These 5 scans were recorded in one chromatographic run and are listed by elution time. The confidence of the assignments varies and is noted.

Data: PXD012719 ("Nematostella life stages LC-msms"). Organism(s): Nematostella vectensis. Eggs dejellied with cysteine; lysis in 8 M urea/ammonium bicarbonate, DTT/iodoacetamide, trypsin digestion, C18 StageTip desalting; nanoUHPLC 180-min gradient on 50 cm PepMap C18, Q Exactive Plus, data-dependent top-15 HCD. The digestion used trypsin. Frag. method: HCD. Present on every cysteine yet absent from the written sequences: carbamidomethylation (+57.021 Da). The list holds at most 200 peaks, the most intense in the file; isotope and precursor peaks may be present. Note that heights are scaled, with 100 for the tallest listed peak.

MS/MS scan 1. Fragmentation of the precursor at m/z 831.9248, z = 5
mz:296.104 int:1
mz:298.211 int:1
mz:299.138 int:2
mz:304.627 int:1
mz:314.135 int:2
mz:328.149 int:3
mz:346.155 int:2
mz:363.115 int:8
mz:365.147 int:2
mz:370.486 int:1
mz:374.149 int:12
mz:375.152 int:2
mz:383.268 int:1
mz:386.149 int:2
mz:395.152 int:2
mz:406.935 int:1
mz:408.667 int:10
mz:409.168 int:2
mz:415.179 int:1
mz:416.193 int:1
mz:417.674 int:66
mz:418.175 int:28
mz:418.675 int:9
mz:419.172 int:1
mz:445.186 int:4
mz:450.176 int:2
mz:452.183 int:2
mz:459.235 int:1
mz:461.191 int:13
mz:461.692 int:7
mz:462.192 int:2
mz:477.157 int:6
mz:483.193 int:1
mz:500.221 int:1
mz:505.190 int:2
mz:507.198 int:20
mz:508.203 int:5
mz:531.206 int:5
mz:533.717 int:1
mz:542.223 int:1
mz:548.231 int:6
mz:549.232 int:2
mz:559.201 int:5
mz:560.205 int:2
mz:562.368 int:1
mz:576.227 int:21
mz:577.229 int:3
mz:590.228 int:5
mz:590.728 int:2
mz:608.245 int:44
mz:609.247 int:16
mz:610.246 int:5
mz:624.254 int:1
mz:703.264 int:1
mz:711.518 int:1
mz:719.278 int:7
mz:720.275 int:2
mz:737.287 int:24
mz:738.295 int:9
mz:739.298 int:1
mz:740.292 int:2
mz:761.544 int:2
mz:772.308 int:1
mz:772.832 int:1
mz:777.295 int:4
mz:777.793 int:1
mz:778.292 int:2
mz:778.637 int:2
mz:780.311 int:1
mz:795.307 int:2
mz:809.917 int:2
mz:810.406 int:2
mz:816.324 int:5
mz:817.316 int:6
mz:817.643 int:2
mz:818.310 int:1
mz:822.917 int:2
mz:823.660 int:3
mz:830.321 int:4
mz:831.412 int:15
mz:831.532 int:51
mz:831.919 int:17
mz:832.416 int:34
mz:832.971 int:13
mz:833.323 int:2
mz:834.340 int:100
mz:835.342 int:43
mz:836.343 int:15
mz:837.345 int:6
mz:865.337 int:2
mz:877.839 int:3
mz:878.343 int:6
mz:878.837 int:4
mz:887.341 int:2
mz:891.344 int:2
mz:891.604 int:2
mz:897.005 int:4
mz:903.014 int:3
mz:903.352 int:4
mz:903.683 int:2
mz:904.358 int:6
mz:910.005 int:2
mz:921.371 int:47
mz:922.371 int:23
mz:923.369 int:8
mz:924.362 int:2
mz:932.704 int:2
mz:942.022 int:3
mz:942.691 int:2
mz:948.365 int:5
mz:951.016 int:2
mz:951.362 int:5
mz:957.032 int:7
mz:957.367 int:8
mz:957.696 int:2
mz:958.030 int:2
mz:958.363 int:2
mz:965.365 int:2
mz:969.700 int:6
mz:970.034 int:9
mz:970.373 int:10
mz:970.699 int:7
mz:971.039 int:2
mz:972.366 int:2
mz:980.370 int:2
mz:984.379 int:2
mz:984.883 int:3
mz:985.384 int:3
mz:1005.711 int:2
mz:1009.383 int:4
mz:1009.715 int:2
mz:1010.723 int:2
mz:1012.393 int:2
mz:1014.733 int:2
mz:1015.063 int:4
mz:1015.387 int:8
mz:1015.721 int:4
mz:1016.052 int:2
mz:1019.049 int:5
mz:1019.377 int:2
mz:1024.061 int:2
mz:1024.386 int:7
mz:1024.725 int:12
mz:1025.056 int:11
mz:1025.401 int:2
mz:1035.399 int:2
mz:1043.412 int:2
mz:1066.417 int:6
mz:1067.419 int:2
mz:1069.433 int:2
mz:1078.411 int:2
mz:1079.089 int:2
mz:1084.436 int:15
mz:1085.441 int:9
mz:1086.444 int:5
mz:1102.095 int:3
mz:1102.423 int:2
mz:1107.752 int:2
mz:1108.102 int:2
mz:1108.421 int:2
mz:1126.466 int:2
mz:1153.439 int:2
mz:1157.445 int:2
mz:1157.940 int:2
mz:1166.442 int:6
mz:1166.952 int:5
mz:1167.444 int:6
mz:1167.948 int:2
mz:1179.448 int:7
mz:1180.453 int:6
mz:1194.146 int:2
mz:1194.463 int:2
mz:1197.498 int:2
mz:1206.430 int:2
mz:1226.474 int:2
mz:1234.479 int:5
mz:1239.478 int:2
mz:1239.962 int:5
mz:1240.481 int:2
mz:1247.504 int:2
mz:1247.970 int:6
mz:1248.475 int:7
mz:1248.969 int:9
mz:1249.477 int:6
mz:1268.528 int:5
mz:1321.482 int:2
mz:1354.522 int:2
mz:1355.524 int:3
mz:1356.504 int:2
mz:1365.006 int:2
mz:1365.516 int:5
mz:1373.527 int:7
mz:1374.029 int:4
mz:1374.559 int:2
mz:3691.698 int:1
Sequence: AMCNVPCHFGACPHDPNKCECYSNYYSPETGCDR picked at isotope +2
Certainty: moderate, 75%
Competing matches: AMCNVPCHFGACPHDPN(deam)KCECYSNYYSPETGCDR picked at isotope +1 - very low, 5%; AMCNVPCHFGACPHDPNKCECYSN(deam)YYSPETGCDR picked at isotope +1 - very low, 5%
Either deamidation, or the instrument picked a heavier isotope.
Source protein: EGF-like domain-containing protein (NEMVEDRAFT_v1g240820, A7RUQ1); Organism: Nematostella vectensis
Ions assigned (top candidate):
304.627,y5(2+)
314.135,SPE internal
328.149,PET internal
363.115,b3
365.147,YSN internal
374.149,CNV internal
375.152,CNV internal isotope
386.149,GACP internal
395.152,PCH internal
408.667,y7-H2O(2+)
409.168,y7-H2O(2+) isotope
415.179,SPET internal
417.674,y7(2+)
418.175,KCE internal
450.176,y3
452.183,y8-H2O(2+)
461.191,y8(2+)
461.692,y8(2+) isotope
462.192,y8(2+) 2nd isotope
477.157,b4
505.190,MCNV internal
507.198,y4
508.203,y4 isotope
533.717,y9-H2O(2+)
548.231,a5
549.232,a5 isotope
559.201,b5-NH3
560.205,b5-NH3 isotope
576.227,b5
577.229,b5 isotope
608.245,y5
609.247,y5 isotope
610.246,y5 2nd isotope
624.254,y10(2+)
703.264,b12(2+)
719.278,y6-H2O
720.275,y6-H2O isotope
737.287,y6
738.295,y6 isotope
739.298,y6 2nd isotope
816.324,y7-H2O
817.316,y7-NH3
834.340,y7
835.342,y7 isotope
836.343,y7 2nd isotope
837.345,y7 3rd isotope
877.839,b15(2+)
878.343,b15(2+) isotope
878.837,b15(2+) 2nd isotope
921.371,y8
922.371,y8 isotope
923.369,y8 2nd isotope
969.700,b24(3+)
970.034,b24(3+) isotope
970.373,b24(3+) 2nd isotope
970.699,b24(3+) 3rd isotope
1024.061,b25(3+)
1066.417,y9-H2O
1067.419,y9-H2O isotope
1078.411,b26(3+)
1084.436,y9
1085.441,y9 isotope
1086.444,y9 2nd isotope
1226.474,y30(3+)
1247.504,y10

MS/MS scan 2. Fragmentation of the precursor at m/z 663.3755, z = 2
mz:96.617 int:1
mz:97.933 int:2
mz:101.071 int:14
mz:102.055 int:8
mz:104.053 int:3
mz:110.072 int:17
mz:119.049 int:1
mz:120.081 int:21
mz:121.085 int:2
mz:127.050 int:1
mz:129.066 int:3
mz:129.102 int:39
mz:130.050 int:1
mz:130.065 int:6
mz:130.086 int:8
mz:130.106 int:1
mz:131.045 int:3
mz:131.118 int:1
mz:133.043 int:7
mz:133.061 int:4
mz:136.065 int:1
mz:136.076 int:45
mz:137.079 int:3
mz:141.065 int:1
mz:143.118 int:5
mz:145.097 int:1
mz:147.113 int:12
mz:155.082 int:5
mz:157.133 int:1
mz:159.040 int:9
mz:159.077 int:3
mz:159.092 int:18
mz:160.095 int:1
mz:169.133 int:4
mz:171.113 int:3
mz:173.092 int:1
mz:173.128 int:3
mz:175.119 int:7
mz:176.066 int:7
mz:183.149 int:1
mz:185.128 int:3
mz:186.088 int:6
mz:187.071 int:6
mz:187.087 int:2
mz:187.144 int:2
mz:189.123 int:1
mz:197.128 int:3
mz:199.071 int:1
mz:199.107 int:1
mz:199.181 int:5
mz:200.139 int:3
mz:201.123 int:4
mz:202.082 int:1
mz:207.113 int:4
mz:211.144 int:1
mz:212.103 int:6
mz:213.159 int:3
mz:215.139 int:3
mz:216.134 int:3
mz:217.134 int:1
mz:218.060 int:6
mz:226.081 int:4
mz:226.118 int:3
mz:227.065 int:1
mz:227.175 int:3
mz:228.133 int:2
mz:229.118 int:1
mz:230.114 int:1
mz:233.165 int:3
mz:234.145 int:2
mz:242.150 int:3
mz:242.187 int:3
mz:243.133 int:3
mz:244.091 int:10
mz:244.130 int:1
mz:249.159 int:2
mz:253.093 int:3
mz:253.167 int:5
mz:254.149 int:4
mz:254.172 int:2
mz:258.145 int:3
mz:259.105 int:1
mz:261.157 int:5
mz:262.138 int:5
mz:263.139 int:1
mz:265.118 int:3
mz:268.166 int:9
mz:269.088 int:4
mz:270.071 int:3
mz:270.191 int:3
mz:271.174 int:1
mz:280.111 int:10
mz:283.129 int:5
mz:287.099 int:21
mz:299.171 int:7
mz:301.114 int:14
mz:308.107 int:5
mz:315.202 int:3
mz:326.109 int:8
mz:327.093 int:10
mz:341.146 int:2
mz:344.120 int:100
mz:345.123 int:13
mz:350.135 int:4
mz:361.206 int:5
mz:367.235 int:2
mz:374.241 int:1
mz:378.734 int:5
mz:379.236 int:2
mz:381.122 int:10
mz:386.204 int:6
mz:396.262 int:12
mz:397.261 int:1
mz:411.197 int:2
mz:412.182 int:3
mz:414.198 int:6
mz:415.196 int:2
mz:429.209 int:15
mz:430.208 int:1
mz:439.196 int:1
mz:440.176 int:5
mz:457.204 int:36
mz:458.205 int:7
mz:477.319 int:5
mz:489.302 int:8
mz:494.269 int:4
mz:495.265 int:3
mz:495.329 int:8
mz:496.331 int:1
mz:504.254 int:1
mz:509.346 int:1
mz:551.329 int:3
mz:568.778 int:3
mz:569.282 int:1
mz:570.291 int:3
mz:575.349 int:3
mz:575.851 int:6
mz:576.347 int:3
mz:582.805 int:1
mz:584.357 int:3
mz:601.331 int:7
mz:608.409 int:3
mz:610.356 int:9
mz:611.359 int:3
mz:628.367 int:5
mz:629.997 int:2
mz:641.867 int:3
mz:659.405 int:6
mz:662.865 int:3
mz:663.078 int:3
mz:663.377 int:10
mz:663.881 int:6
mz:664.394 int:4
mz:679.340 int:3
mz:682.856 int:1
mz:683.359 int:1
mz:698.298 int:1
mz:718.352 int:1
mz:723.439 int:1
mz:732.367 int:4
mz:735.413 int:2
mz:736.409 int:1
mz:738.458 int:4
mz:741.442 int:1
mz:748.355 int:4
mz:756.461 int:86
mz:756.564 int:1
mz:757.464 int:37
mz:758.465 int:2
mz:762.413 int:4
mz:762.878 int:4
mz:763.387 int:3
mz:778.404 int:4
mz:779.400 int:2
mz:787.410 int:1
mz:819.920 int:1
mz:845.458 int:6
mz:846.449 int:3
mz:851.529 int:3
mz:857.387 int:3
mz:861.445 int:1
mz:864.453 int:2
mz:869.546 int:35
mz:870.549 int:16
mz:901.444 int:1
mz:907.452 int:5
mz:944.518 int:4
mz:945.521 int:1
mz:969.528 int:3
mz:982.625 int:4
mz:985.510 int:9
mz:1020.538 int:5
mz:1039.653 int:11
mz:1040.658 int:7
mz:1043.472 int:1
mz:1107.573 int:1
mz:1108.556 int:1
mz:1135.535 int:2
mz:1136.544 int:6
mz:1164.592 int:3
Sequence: (carb)-DQGIIPGIKVDK
Certainty: high, 85%
Calculated mass: 1324.7351 Da; Share of listed intensity explained: 56%; Source protein: Fructose-bisphosphate aldolase (NEMVEDRAFT_v1g244812, A7SF13); Organism: Nematostella vectensis; Order taken from the database: G7-I8
Ions assigned:
101.071,Q immonium
129.102,y1-H2O
130.086,y1-NH3
131.045,a1
143.118,GI-CO internal
147.113,y1
155.082,PG internal
159.040,b1
171.113,GI internal
183.149,IP-CO internal
186.088,QG internal
199.181,II-CO internal
211.144,IP internal
227.175,II internal
242.187,IK internal
244.130,y2-H2O
259.105,a2
262.138,y2
263.139,y2 isotope
268.166,IPG internal
269.088,b2-H2O
270.071,b2-NH3
287.099,b2
299.171,QGI internal
326.109,b3-H2O
327.093,b3-NH3
344.120,b3
345.123,b3 isotope
361.206,y3
378.734,y7(2+)
379.236,y7(2+) isotope
396.262,PGIK internal
429.209,a4
430.208,a4 isotope
439.196,b4-H2O
440.176,b4-NH3
457.204,b4
458.205,b4 isotope
489.302,y4
495.329,PGIKV internal
496.331,PGIKV internal isotope
570.291,b5
575.349,y11-H2O(2+)
575.851,y11-NH3(2+)
584.357,y11(2+)
610.356,PGIKVD internal
611.359,PGIKVD internal isotope
659.405,y6
663.377,prec(2+)
663.881,prec(2+) isotope
738.458,y7-H2O
756.461,y7
757.464,y7 isotope
758.465,y7 2nd isotope
851.529,y8-H2O
869.546,y8
870.549,y8 isotope
982.625,y9
1039.653,y10
1040.658,y10 isotope

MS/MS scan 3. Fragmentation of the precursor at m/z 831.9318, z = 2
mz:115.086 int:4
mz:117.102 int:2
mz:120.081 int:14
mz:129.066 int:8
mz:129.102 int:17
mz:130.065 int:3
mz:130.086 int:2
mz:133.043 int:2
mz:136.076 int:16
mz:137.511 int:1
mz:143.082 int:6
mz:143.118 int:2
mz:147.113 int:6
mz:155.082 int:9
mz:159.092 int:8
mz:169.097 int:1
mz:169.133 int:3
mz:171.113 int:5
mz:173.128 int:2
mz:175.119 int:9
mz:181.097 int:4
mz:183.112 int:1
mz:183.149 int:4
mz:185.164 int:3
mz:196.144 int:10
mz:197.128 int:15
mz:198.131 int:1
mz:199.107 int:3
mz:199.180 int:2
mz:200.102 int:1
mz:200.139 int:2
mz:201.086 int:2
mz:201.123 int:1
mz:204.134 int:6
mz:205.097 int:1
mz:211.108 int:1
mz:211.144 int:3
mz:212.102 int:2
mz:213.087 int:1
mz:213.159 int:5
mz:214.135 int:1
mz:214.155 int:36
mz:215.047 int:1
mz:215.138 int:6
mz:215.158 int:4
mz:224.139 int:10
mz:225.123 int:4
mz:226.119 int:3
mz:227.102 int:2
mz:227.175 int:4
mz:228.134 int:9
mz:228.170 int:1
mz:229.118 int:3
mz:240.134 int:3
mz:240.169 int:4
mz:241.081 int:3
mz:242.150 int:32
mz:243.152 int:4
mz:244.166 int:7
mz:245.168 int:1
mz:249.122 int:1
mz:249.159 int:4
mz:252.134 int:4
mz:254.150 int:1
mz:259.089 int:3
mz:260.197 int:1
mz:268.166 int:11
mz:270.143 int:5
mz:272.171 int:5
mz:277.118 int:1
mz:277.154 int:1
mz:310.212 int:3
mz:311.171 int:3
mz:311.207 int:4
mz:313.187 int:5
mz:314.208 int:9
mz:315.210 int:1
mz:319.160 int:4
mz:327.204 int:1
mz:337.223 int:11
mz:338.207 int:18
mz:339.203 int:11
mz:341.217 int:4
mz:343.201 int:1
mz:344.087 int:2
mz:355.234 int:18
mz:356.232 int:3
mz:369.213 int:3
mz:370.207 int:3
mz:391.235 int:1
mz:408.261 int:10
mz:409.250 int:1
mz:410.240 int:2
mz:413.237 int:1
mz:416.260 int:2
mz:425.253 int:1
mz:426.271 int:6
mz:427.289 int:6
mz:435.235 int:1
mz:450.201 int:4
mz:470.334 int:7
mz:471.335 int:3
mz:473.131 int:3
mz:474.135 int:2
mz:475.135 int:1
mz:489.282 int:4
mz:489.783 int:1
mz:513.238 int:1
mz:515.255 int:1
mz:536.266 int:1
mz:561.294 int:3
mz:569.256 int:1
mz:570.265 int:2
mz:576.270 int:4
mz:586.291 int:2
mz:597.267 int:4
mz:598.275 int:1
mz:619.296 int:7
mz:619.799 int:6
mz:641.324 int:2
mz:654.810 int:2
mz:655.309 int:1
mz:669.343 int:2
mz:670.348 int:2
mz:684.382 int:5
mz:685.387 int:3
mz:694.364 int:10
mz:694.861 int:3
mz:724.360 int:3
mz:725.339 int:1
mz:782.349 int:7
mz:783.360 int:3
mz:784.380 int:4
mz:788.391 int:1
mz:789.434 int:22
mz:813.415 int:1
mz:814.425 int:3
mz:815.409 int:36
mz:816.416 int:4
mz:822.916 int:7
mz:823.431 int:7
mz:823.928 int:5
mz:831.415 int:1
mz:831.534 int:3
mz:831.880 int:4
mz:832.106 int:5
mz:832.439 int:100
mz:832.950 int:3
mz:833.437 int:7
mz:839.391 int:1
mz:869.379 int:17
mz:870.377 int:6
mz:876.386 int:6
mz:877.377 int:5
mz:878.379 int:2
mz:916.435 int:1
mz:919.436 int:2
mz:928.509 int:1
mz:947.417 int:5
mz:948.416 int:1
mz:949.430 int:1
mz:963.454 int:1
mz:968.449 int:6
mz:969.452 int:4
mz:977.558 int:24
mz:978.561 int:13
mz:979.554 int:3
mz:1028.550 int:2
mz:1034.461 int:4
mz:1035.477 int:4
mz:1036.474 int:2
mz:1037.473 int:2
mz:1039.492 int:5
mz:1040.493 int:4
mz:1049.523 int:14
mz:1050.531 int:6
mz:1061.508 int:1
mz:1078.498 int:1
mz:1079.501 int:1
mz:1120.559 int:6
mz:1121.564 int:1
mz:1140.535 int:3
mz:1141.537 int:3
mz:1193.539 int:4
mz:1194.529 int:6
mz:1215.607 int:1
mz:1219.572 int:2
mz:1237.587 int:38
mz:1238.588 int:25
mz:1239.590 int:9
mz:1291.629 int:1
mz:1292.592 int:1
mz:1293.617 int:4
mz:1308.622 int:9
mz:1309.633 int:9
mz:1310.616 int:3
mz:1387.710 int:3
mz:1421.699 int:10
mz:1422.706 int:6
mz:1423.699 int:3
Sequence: QILAPTAVSGQFMDGK
Certainty: very high, 99%
Calculated mass: 1661.8447 Da; Share of listed intensity explained: 37%; Source protein: Myosin motor domain-containing protein (NEMVEDRAFT_v1g60683, A7RUF8); Organism: Nematostella vectensis; Order taken from the database: Q1-I2, G10-Q11
Ions assigned:
120.081,F immonium
129.102,y1-H2O
130.086,y1-NH3
147.113,y1
204.134,y2
214.155,a2
215.158,a2 isotope
224.139,b2-H2O
225.123,b2-NH3
242.150,b2
243.152,b2 isotope
252.134,APT-H2O internal
270.143,APT internal
319.160,y3
337.223,b3-H2O
338.207,b3-NH3
355.234,b3
369.213,PTAV internal
408.261,b4-H2O
426.271,b4
450.201,y4
597.267,y5
598.275,y5 isotope
619.296,y12(2+)
619.799,y12(2+) isotope
654.810,y13(2+)
655.309,y13(2+) isotope
782.349,y7
822.916,prec-H2O(2+)
869.379,y8
870.377,y8 isotope
968.449,y9
969.452,y9 isotope
1039.492,y10
1040.493,y10 isotope
1140.535,y11
1141.537,y11 isotope
1219.572,y12-H2O
1237.587,y12
1238.588,y12 isotope
1239.590,y12 2nd isotope
1308.622,y13
1309.633,y13 isotope
1421.699,y14
1422.706,y14 isotope
1423.699,y14 2nd isotope

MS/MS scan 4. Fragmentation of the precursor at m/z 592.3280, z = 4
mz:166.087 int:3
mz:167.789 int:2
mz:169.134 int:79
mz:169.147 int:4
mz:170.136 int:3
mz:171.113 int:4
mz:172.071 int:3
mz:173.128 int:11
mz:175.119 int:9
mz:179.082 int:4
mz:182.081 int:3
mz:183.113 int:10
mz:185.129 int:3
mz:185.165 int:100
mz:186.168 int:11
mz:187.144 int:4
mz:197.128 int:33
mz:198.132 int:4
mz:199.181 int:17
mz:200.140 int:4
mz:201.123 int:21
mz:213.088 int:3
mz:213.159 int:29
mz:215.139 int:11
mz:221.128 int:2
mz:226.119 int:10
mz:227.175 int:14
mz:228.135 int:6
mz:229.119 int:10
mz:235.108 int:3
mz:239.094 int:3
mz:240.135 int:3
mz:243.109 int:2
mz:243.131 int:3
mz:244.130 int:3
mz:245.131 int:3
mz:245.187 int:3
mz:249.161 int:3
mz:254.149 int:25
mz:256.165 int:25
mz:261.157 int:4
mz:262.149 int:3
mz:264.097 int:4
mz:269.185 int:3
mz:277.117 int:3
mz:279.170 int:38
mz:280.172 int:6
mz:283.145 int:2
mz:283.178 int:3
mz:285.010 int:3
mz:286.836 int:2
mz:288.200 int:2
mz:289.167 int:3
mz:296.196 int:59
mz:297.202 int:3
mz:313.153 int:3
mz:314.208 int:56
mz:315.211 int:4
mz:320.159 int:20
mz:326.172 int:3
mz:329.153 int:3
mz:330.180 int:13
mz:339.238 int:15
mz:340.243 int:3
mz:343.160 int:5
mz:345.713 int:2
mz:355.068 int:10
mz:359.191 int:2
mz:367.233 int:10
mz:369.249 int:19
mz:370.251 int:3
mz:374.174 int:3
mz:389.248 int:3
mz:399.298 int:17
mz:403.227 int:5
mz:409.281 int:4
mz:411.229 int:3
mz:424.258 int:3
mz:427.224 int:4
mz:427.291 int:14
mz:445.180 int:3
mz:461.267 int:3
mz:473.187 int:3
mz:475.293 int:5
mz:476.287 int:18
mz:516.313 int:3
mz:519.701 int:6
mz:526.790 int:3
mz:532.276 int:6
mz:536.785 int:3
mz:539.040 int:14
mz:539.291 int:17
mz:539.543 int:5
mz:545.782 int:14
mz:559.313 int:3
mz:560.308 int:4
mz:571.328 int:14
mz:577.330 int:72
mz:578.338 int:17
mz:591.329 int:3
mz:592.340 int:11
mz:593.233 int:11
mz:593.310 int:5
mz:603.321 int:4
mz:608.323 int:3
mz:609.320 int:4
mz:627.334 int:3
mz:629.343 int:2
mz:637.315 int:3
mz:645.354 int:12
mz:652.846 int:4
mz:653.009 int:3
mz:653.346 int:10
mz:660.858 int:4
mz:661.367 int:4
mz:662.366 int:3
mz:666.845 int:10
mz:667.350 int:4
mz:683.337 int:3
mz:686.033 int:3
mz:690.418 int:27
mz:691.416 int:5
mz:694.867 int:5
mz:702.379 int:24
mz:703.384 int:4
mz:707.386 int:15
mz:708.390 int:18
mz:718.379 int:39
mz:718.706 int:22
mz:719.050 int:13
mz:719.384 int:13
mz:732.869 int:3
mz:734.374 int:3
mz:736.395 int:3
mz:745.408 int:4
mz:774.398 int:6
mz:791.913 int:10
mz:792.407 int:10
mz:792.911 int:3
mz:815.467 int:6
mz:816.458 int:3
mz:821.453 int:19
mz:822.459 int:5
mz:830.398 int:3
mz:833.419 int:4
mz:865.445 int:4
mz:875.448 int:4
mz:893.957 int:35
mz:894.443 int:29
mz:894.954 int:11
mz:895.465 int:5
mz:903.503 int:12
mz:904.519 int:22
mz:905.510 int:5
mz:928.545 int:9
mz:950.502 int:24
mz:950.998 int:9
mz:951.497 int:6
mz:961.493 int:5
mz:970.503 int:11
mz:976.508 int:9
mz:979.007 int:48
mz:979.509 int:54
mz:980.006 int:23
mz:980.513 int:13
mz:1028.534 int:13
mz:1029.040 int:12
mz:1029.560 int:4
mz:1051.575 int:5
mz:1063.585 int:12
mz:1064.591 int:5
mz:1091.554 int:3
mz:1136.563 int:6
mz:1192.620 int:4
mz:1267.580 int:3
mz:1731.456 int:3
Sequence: VIPVGLGFFDKELEMITSNKK picked at isotope +1
Certainty: very high, 99%
Calculated mass: 2364.2763 Da; Share of listed intensity explained: 41%; Source protein: VWFA domain-containing protein (NEMVEDRAFT_v1g207953, A7S7E3); Organism: Nematostella vectensis; Order taken from the database: V1-I2, G5-L6, N19-K21
Ions assigned:
185.165,a2
186.168,a2 isotope
213.159,b2
228.135,GLG internal
254.149,PVG internal
289.167,y5(2+)
345.713,y6(2+)
367.233,IPVG internal
374.174,LEM internal
389.248,y3
409.281,b4
411.229,y7(2+)
424.258,PVGLG internal
476.287,y4
539.040,y19(4+)
539.291,y19(4+) isotope
539.543,y19(4+) 2nd isotope
559.313,y5-H2O
560.308,y5-NH3
571.328,PVGLGF internal
577.330,y5
578.338,y5 isotope
653.009,y17(3+)
653.346,y17(3+) isotope
660.858,y11(2+)
686.033,y18(3+)
690.418,y6
691.416,y6 isotope
708.390,b13(2+)
718.379,y12(2+)
791.913,y13(2+)
821.453,y7
822.459,y7 isotope
865.445,y14(2+)
893.957,y15(2+)
950.502,y8
970.503,y17-NH3(2+)
979.007,y17(2+)
979.509,y17(2+) isotope
980.006,y17(2+) 2nd isotope
980.513,y17(2+) 3rd isotope
1028.534,y18(2+)
1029.040,y18(2+) isotope
1063.585,y9
1064.591,y9 isotope
1192.620,y10

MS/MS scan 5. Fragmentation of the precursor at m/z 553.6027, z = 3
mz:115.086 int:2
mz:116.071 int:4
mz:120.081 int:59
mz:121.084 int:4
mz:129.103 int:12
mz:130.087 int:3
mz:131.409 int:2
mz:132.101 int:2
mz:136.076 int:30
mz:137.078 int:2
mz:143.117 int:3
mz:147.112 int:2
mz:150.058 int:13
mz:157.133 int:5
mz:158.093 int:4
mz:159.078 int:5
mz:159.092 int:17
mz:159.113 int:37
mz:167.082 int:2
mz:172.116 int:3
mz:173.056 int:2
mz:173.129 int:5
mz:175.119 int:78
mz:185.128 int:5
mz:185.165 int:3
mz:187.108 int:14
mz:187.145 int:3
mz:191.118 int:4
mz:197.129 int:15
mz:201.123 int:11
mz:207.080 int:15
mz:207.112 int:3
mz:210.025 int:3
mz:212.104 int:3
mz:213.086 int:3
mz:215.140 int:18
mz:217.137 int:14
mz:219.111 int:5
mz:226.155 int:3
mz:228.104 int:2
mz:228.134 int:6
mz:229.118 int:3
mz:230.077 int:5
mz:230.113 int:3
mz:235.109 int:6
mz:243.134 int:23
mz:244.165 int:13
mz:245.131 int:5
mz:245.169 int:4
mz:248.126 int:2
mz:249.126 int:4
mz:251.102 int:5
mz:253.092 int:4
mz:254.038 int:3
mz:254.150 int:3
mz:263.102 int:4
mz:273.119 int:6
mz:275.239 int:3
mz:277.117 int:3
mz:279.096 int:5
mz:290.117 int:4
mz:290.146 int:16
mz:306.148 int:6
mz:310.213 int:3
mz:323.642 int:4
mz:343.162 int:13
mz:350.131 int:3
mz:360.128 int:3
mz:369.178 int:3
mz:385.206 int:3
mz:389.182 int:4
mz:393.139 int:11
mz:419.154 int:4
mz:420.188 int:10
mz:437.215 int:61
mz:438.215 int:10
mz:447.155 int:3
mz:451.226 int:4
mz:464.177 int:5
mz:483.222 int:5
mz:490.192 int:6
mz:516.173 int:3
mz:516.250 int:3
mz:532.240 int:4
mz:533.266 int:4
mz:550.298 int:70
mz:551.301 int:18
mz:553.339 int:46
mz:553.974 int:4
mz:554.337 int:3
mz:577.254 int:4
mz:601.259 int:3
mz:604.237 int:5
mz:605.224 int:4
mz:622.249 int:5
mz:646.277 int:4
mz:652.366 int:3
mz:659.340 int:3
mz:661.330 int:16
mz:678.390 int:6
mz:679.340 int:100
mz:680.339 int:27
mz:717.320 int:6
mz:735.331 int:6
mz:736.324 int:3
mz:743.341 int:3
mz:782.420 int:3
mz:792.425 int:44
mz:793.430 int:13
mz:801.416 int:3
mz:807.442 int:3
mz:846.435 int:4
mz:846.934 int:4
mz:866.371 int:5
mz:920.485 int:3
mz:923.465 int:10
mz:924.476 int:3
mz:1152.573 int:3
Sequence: INDYASAMIEIFDR picked at isotope +1
Certainty: very high, 99%
Calculated mass: 1656.7818 Da; Share of listed intensity explained: 65%; Source protein: EF-hand domain-containing protein (NEMVEDRAFT_v1g236565, A7RRJ5); Organism: Nematostella vectensis; Order taken from the database: I1-N2, A5-A7
Ions assigned:
120.081,F immonium
121.084,F immonium isotope
136.076,Y immonium
137.078,Y immonium isotope
158.093,y1-NH3
159.078,AS internal
175.119,y1
207.112,YA-CO internal
212.104,ASA-H2O internal
215.140,IE-CO internal
217.137,MI-CO internal
219.111,y3(2+)
228.134,b2
230.077,ND internal
230.113,ASA internal
235.109,YA internal
243.134,IE internal
245.131,MI internal
251.102,DY-CO internal
263.102,FD internal
273.119,y2-NH3
279.096,DY internal
290.117,SAM internal
290.146,y2
343.162,b3
393.139,NDY internal
420.188,y3-NH3
437.215,y3
438.215,y3 isotope
464.177,NDYA internal
533.266,y4-NH3
550.298,y4
551.301,y4 isotope
646.277,b6-H2O
661.330,y5-H2O
679.340,y5
680.339,y5 isotope
717.320,b7-H2O
735.331,b7
792.425,y6
793.430,y6 isotope
866.371,b8
923.465,y7
924.476,y7 isotope
1152.573,y10